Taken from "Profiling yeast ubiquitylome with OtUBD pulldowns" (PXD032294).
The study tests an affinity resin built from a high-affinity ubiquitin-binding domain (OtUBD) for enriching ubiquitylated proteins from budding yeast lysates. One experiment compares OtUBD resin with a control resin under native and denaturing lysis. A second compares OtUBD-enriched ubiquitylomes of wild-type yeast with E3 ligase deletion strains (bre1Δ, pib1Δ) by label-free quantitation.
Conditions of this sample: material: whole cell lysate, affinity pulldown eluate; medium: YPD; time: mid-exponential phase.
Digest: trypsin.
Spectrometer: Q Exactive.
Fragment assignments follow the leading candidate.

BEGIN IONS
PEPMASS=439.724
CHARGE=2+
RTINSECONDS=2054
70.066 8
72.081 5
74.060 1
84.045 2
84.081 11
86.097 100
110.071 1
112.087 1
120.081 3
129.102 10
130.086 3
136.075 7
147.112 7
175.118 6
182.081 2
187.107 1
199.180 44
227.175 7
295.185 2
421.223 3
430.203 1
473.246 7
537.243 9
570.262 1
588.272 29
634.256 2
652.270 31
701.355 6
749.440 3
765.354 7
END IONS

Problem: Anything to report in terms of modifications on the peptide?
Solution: Yep: oxidation on M5.

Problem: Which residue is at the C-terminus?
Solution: R, that is, arginine.

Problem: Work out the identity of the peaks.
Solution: y1 +R 175.12, y4 +TM(+15.99)N 537.24, y5 +D 652.27, y6 +L 765.35, b2 +LL 227.18, y4-CH4SO 473.25, y5-CH4SO 588.27, y5-H2O 634.26, y6-CH4SO 701.36, a2 199.18, immonium T 74.06, immonium L/I 86.10, immonium R-NH3 112.09

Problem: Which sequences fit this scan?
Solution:
* LLDTM(+15.99)NR, 0.99

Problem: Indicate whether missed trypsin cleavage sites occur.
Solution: There are none.

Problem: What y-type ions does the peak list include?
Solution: y1, y4, y5 and y6.